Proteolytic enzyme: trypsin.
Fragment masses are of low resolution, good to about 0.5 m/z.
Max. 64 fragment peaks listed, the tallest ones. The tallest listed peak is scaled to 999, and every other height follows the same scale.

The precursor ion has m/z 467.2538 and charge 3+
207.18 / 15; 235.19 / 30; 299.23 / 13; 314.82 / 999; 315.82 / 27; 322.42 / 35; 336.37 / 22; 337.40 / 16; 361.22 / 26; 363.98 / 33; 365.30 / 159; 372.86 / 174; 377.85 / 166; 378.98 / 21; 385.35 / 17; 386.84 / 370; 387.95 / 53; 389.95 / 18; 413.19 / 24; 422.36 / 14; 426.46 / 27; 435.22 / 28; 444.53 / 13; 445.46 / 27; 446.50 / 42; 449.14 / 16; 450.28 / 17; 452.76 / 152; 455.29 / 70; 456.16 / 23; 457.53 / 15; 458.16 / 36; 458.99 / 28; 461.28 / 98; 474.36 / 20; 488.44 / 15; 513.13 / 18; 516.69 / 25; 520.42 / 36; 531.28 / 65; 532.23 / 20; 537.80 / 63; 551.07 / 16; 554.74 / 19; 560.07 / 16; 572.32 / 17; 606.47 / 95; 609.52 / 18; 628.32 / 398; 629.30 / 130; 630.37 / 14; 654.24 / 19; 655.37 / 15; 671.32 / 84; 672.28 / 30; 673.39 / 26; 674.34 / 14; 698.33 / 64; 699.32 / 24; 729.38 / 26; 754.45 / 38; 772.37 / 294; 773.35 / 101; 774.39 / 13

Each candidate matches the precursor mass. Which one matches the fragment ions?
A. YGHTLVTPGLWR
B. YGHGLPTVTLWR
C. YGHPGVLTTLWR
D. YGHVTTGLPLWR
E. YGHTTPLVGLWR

Answer: A (YGHTLVTPGLWR). In terms of matched b and y ions, the counts are 15 for A, 8 for B, 6 for C, 4 for D and 10 for E.

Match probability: 0.99
Assignments: 314.82: y5(2+), 336.37: b6(2+), 361.22: y2, 365.30: y6(2+), 377.85: b7-H2O(2+), 386.84: b7(2+), 435.22: b8(2+), 461.28: parent-H2O(3+), 520.42: b10(2+), 531.28: y4, 532.23: y4+i, 628.32: y5, 629.30: y5+i, 671.32: b6, 672.28: b6+i, 729.38: y6, 772.37: b7, 773.35: b7+i